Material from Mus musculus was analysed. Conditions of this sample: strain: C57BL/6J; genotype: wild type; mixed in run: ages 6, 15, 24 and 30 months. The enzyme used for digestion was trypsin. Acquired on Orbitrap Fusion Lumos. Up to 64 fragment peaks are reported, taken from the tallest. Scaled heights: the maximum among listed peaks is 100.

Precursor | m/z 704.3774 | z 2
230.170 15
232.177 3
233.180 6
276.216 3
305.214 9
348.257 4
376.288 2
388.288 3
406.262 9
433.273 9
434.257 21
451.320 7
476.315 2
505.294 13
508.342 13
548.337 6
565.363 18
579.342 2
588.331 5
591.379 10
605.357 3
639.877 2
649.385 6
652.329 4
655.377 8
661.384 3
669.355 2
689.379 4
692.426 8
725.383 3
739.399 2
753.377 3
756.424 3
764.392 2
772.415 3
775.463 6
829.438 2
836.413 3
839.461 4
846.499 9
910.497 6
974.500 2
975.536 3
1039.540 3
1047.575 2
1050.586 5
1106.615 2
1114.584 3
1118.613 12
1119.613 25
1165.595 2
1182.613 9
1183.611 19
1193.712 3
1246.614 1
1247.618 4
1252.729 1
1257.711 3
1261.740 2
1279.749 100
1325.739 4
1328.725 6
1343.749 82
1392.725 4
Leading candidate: [TMTpro]-EAM[Oxidation]TM[Oxidation]GK[TMTpro]
Chance of being right: 99%
Mods: a TMTpro tag on the N-terminus, oxidation on M3, oxidation on M5 and a TMTpro tag on K7; Molecular formula: C46[13C]14H104N10[15N]4O19S2; Calculated monoisotopic mass: 1406.7395 Da; Precursor mass error: +0.6 ppm; Cleavages seen: 6 of 6; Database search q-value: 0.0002; Species: Mus musculus; Observed mass: 1406.740 Da; Residues whose order the peaks leave open: none
Identified fragments: b_1 at 434.257, b_2 at 505.294, y_2 at 508.342, y_3-CH4SO at 591.379, whole tag at 305.214, a_1 at 406.262, y_3 at 655.377, y_4-CH4SO at 692.426, y_1 at 451.320, y_6-CH4SO at 910.497, b_3-CH4SO at 588.331, b_4-CH4SO at 689.379, y_5-CH4SO at 839.461, b_3 at 652.329, b_5-CH4SO at 836.413, b_4 at 753.377, y_4 at 756.424, a_4 at 725.383, y_6 at 974.500, y_4-NH3 at 739.399